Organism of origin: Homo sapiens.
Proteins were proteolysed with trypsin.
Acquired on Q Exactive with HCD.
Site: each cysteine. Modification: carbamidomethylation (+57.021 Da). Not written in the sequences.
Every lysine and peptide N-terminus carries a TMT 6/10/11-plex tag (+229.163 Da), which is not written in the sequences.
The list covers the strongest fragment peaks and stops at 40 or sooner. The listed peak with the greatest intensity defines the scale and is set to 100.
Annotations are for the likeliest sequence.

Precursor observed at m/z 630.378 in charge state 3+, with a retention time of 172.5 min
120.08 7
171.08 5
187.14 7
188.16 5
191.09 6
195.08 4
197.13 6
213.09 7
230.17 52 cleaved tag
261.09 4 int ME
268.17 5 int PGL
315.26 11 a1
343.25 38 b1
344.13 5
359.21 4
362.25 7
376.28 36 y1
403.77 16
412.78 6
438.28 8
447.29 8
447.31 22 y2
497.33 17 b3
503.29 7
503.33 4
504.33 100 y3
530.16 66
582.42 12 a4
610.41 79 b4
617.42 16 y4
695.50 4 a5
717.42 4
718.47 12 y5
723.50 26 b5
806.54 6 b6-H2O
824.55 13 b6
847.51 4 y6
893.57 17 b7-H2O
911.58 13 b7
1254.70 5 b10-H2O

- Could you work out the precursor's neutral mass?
  Neutral mass = 3 × (m/z − 1.00728) = 1888.112 Da.

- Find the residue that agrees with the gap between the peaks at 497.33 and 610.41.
  The step is 113.08; leucine or isoleucine (L/I) has residue mass 113.08 and matches it.

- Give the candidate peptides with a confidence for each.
  LPGLITSMETIGAK
Match probability: 99%
Alternatives: none close